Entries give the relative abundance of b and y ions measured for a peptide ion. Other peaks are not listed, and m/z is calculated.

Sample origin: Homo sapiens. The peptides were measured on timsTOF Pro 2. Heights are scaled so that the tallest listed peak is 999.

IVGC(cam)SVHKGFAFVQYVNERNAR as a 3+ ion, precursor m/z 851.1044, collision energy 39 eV
(258.654 584) (y4++), (430.212 384) (b4), (517.244 154) (b5), (616.312 215) (b6), (624.826 661) (y10++), (698.360 446) (y11++), (733.879 154) (y12++), (753.371 323) (b7), (759.386 323) (y6), (835.924 953) (y14++)
(881.466 584) (b8), (899.971 999) (y15++), (968.500 184) (y16++), (1018.035 430) (y17++), (1021.517 369) (y8), (1061.551 630) (y18++), (1149.576 369) (y9), (1170.077 446) (y20++), (1303.662 415) (b12)

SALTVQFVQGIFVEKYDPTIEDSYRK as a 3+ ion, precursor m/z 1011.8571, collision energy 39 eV
(373.208 684) (b4), (455.735 282) (y7++), (472.277 999) (b5), (554.785 652) (y9++), (693.830 478) (y11++), (747.404 304) (b7), (757.878 119) (y12++), (797.379 391) (y6), (846.472 185) (b8), (945.468 130) (y15++)
(963.504 217) (b17++), (1002.010 662) (y16++), (1011.511 662) (y8), (1012.030 500) (b18++), (1030.520 109) (y17++), (1031.552 662) (b10), (1094.550 521) (y18++), (1108.563 109) (y9), (1144.084 130) (y19++), (1144.636 239) (b11)
(1217.618 239) (y20++), (1223.590 119) (y10), (1241.131 119) (b22++), (1281.647 727) (y21++), (1291.704 271) (b12), (1331.182 109) (y22++), (1381.705 119) (y23++), (1390.773 369) (b13), (1647.911 250) (b15)

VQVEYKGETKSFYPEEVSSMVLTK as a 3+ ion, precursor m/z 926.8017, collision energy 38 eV
(327.203 363) (b3), (456.245 636) (b4), (610.316 651) (y11++), (619.309 151) (b5), (625.325 681) (b11++), (691.847 151) (y12++), (780.391 333) (b13++), (1016.501 939) (y18++), (1162.610 999) (b10), (1219.624 151) (y11)
(1276.135 500) (y22++), (1616.788 151) (y14)

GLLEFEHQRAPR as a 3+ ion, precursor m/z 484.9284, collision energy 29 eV
(272.172 119) (y2), (314.188 180) (y5++), (343.209 44) (y3), (382.717 549) (y6++), (413.239 71) (b4), (447.239 156) (y7++), (477.738 227) (b8++), (499.310 37) (y4), (520.773 474) (y8++), (555.788 81) (b9++)
(560.308 237) (b5), (585.294 999) (y9++), (641.836 603) (y10++), (764.427 91) (y6), (893.470 132) (y7), (1110.569 47) (b9)

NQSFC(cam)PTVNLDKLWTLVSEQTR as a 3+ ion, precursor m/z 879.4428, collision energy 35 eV
(243.109 460) (b2), (330.141 389) (b3), (404.225 337) (y3), (467.254 357) (y8++), (477.209 435) (b4), (533.268 214) (y4), (560.293 71) (y9++), (620.300 999) (y5), (637.240 448) (b5), (680.883 298) (y11++)
(719.368 253) (y6), (738.396 357) (y12++), (759.375 260) (b13++), (794.938 149) (y13++), (832.452 272) (y7), (851.960 214) (y14++), (852.414 78) (b14++), (901.494 78) (y15++), (902.938 156) (b15++), (933.500 500) (y8)
(934.409 324) (b8), (959.480 143) (b16++), (1000.544 869) (y17++), (1048.452 182) (b9), (1052.530 253) (b18++), (1080.560 506) (y18++), (1119.579 169) (y9), (1154.094 629) (y19++), (1197.610 610) (y20++), (1231.605 253) (b21++)
(1232.663 331) (y10), (1261.639 188) (y21++), (1276.563 143) (b11)

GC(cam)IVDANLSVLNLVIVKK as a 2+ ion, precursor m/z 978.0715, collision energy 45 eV
(218.059 487) (b2), (275.208 378) (y2), (331.143 999) (b3), (374.276 767) (y3), (430.212 341) (b4), (487.360 975) (y4), (545.239 268) (b5), (586.429 122) (y5), (616.276 280) (b6), (699.513 695) (y6)
(730.319 341) (b7), (813.556 426) (y7), (843.403 158) (b8), (926.640 524) (y8), (930.435 779) (b9), (1025.708 658) (y9), (1112.740 439) (y10), (1225.824 573) (y11), (1339.867 390) (y12), (1369.714 244) (b13)
(1410.904 536) (y13), (1468.783 305) (b14), (1525.931 512) (y14), (1625.000 244) (y15)

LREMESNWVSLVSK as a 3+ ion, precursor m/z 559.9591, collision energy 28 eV
(234.145 562) (y2), (333.213 930) (y3), (399.235 999) (b3), (446.297 344) (y4), (523.740 494) (b8++), (530.276 287) (b4), (533.329 746) (y5), (632.398 597) (y6), (659.318 574) (b5), (746.350 356) (b6)
(818.477 115) (y7), (860.393 632) (b7), (1046.472 539) (b8)

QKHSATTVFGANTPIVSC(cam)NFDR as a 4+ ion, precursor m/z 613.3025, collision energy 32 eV
(394.220 363) (b3), (500.764 379) (b9++), (564.793 363) (b11++), (621.815 923) (b12++), (798.320 500) (y6), (897.388 257) (y7), (1007.494 999) (b19++), (1010.472 166) (y8), (1107.525 424) (y9), (1242.623 318) (b12)

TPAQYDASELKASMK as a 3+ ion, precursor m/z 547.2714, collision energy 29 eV
(199.108 652) (b2), (270.145 347) (b3), (278.153 231) (y2), (282.662 83) (y5++), (339.204 694) (y6++), (365.185 999) (y3), (398.203 446) (b4), (436.222 685) (y4), (447.242 561) (y8++), (482.760 355) (y9++)
(540.274 520) (y10++), (561.267 339) (b5), (564.317 586) (y5), (621.805 561) (y11++), (676.294 305) (b6), (677.401 545) (y6), (681.830 355) (b13++), (685.835 182) (y12++), (721.353 660) (y13++), (769.880 173) (y14++)
(806.444 322) (y7), (834.363 190) (b8), (893.476 503) (y8), (963.405 215) (b9), (964.513 371) (y9), (1076.490 83) (b10), (1079.540 305) (y10), (1242.604 206) (y11)

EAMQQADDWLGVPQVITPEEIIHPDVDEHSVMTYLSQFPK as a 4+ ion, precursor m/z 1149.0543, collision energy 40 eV
(659.282 701) (b6), (719.409 193) (y6), (1075.415 368) (b9), (1178.586 193) (y20++), (1245.521 193) (b11), (1356.155 543) (y23++), (1406.679 508) (y24++), (1407.176 193) (b25++), (1463.221 999) (y25++), (1625.310 175) (y28++)

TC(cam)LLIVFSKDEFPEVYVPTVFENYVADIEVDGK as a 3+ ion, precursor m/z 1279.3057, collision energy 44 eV
(418.230 519) (y4), (547.272 860) (y5), (601.338 329) (b5), (846.420 519) (y8), (889.955 164) (b15++), (898.441 860) (y16++), (945.489 316) (y9), (971.487 847) (b16++), (1021.021 999) (b17++), (1029.507 354) (y18++)
(1062.602 468) (b9), (1108.552 303) (y10), (1169.606 784) (b20++), (1222.595 594) (y11), (1243.140 329) (b21++), (1307.661 164) (b22++), (1495.748 278) (b25++), (1498.706 126) (y13)

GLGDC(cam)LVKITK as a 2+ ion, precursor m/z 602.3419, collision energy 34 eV
(343.161 510) (b4), (361.245 532) (y3), (489.340 999) (y4), (503.192 315) (b5), (588.408 141) (y5), (715.344 326) (b7), (861.523 119) (y7), (976.550 271) (y8), (1033.571 282) (y9)

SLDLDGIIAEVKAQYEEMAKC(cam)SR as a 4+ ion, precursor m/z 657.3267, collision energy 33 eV
(201.123 572) (b2), (311.160 726) (y5++), (316.150 196) (b3), (376.681 999) (y6++), (422.182 350) (y3), (550.277 546) (y4), (601.283 256) (b6), (621.314 572) (y5), (651.284 615) (y10++), (686.803 367) (y11++)
(750.850 563) (y12++), (752.354 290) (y6), (900.424 350) (y15++), (956.966 102) (y16++), (1010.439 393) (y8), (1013.508 529) (y17++), (1042.019 239) (y18++), (1173.503 94) (y9), (1301.561 222) (y10), (1372.598 376) (y11)
(1500.693 222) (y12)